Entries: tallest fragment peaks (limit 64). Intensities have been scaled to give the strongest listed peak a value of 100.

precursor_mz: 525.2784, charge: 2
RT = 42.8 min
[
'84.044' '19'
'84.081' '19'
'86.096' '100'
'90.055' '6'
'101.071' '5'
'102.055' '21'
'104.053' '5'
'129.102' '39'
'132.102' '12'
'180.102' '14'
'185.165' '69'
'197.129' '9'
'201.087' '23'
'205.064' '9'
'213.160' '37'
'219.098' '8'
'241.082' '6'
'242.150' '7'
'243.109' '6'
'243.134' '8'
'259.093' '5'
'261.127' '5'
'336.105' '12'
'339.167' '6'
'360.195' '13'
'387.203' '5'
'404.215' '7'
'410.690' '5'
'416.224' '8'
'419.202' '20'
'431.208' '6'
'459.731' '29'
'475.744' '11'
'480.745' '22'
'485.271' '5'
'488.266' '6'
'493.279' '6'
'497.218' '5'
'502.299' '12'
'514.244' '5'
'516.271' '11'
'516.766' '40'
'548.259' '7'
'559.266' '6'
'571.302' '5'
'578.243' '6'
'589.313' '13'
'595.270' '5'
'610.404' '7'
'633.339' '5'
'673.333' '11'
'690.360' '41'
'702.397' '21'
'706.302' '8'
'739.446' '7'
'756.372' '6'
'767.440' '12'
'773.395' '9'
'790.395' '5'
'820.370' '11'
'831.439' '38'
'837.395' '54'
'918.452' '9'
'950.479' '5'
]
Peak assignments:
y1+ 132.102
y4+ 502.299
y5+ 633.339
y6+ 690.360
y7+ 837.395
y7++ 419.202
y8+ 950.479
y8++ 475.744
b2+ 213.160
b3+ 360.195
b5+ 548.259
b7+ 790.395
b8+ 918.452
b8++ 459.731
y2-H2O+ 242.150
y2-NH3+ 243.134
y4-NH3+ 485.271
y6-NH3+ 673.333
y7-CH4SO+ 773.395
y7-NH3+ 820.370
y7-CH4SO++ 387.203
y7-NH3++ 410.690
a2+ 185.165
precursor-CH4SO++ 493.279
precursor-H2O++ 516.271
precursor-NH3++ 516.766
int(M[Oxidation]G) 205.064
int(NQ) 243.109
int(LM[Oxidation]) 261.127
int(M[Oxidation]GM) 336.105
int(GMKN) 431.208
Imm-Q-NH3 84.044
Imm-K-NH3 84.081
Imm-L/I 86.096
Imm-Q 101.071
Imm-M 104.053
Possible peptides: {"VLM[Oxidation]GMKNQL": "99%"}
Elemental formula: C44H80N12O13S2 | Theoretical neutral mass: 1048.5409 Da | Precursor error: +1.3 ppm | Intensity explained: 66% | Bonds covered: 7 of 8 | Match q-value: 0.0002 | Protein: Charged multivesicular body protein 3 (CHMP3, Q9Y3E7) | Protein's organism: Homo sapiens | Neutral mass: 1048.542 Da | Order not fixed by the main ion series: K6-N7

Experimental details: This sample is of Homo sapiens origin. Sample conditions: run type: fraction series; strain: SK-N-MC expressing HLA-A*02:01; material: cells; health: Ewing sarcoma; treatment: interferon gamma; dose: 100 IU/mL; time: 24 h; extract: HLA class I peptides (bb7.2 immunoprecipitation); fraction: 9. Protease digestion: not performed. Precursors were fragmented using HCD; instrument: Orbitrap Fusion.